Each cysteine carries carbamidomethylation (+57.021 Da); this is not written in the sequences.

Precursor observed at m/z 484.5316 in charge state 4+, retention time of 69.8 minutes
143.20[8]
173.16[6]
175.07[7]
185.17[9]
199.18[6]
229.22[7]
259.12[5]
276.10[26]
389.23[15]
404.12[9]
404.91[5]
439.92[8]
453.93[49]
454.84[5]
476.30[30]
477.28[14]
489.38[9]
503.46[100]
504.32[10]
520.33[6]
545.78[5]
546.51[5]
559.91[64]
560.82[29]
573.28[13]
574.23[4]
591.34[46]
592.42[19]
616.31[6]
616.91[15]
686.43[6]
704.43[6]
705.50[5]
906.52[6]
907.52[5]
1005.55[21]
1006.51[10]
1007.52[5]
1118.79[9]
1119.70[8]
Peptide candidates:
- LVEHGRDVVILLDSITR (firm)
Mods: none
Chemical formula: C85H147N25O26
Mass error: +1.2 ppm
Cleavages seen: 10 of 16
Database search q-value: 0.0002
Protein: Transcription termination factor Rho (rho, A0A2N9AUW6)
Measured neutral mass: 1934.097 Da
Stretches of unproven order: L1-D7
Matched peaks:
y1 175.07
a2 185.17
y2-NH3 259.12
y2 276.10
y3 389.23
b7++ 404.12
b8++ 453.93
y4 476.30
b9++ 503.46
b10++ 559.91
y5-H2O 573.28
y5-H2O isotope 574.23
y5 591.34
y5 isotope 592.42
b11++ 616.31
y6-H2O 686.43
y6 704.43
b8 906.52
b9 1005.55
b9 isotope 1006.51
b10 1118.79

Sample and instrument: Species: Methylorubrum extorquens PA1. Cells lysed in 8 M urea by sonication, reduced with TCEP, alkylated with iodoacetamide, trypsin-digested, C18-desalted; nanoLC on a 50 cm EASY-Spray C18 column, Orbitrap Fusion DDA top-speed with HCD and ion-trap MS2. The sample: strain: PA1; material: bacterial cells. The proteins had been digested by trypsin. These are HCD spectra acquired on Orbitrap Fusion. Low-resolution MS/MS; allow 0.5 m/z on fragment masses.